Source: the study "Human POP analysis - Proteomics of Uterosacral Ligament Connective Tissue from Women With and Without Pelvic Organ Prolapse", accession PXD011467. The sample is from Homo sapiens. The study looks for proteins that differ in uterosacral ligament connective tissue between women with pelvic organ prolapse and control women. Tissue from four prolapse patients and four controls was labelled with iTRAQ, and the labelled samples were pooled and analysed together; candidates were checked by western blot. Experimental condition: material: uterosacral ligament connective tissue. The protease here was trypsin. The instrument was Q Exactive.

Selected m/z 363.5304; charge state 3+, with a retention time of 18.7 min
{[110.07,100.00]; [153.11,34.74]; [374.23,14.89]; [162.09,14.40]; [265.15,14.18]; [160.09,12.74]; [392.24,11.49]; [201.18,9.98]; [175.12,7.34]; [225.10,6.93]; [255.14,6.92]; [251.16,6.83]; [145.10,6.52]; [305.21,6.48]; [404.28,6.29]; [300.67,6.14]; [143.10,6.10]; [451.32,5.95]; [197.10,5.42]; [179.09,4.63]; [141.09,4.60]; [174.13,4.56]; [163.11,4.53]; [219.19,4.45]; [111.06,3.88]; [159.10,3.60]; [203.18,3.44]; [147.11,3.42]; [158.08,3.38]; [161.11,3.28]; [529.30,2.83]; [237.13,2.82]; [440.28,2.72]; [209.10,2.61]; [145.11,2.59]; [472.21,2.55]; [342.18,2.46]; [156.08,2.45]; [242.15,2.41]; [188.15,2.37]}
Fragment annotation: 255.14 [y2 +HV], 342.18 [y3 +S], 392.24 [b1 +[iTRAQ8plex]-S], 529.30 [b2 +H], 265.15 [b2 2+], 300.67 [b3 2+ +A], 237.13 [y2-H2O], 197.10 [int. SH-CO], 209.10 [int. HA], 225.10 [int. SH], 110.07 [H immonium], 305.21 [tag ion]
Best candidate: [iTRAQ8plex]-SHAFSHV, 95%
Chemical formula: C42[13C]7H73N14[15N]O13; Theoretical neutral mass: 1087.5717 Da; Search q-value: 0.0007; Observed mass: 1087.569 Da; Order not shown by the fragments: H6-V7